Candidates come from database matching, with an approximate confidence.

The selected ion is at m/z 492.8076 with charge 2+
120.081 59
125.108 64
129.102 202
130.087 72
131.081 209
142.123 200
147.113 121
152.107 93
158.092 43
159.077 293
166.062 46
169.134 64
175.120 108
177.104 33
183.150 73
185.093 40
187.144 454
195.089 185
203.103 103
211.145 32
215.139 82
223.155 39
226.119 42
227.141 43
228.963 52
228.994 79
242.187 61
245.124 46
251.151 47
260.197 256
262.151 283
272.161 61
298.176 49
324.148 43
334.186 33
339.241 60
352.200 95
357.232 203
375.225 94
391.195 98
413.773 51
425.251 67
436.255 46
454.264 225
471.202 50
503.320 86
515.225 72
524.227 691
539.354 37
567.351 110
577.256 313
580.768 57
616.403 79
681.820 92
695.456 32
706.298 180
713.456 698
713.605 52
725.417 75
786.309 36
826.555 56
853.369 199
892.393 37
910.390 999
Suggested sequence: SALPIKDLK, probability 0.99
Calculated monoisotopic mass: 983.6015 Da
Precursor mass error: -0.9 ppm
Explained intensity: 34%
Bond coverage: 7 of 8
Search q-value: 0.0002
Stretches of unproven order: S1-A2
Labelled peaks:
120.081 59 unassigned
125.108 64 unassigned
129.102 202 y1-H2O
130.087 72 y1-NH3
131.081 209 a2
142.123 200 unassigned
147.113 121 y1
152.107 93 unassigned
158.092 43 unassigned
159.077 293 b2
166.062 46 unassigned
169.134 64 unassigned
175.120 108 unassigned
177.104 33 unassigned
183.150 73 unassigned
185.093 40 unassigned
187.144 454 unassigned
195.089 185 unassigned
203.103 103 unassigned
211.145 32 unassigned
215.139 82 unassigned
223.155 39 unassigned
226.119 42 unassigned
227.141 43 unassigned
228.963 52 unassigned
228.994 79 unassigned
242.187 61 y2-H2O
245.124 46 unassigned
251.151 47 unassigned
260.197 256 y2
262.151 283 unassigned
272.161 61 b3
298.176 49 unassigned
324.148 43 unassigned
334.186 33 unassigned
339.241 60 internal PIK
352.200 95 unassigned
357.232 203 y6²⁺
375.225 94 y3
391.195 98 unassigned
413.773 51 y7²⁺
425.251 67 unassigned
436.255 46 unassigned
454.264 225 internal PIKD
471.202 50 unassigned
503.320 86 y4
515.225 72 unassigned
524.227 691 unassigned
539.354 37 unassigned
567.351 110 internal PIKDL
577.256 313 unassigned
580.768 57 unassigned
616.403 79 y5
681.820 92 unassigned
695.456 32 unassigned
706.298 180 unassigned
713.456 698 y6
713.605 52 unassigned
725.417 75 b7
786.309 36 unassigned
826.555 56 unassigned
853.369 199 unassigned
892.393 37 unassigned
910.390 999 unassigned
Probably co-isolated: LTTIHGFEGEESR (3+, m/z 492.58): y1 at 175.120; b2 at 215.139; y2 at 262.151; y3 at 391.195; y5 at 577.256; y6 at 706.298; y7 at 853.369; y8 at 910.390

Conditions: The sample: organism: Metallosphaera javensis; material: whole cells; treatment: none (host monoculture). Proteolysis was carried out with trypsin. Instrument: Orbitrap Exploris 480, HCD.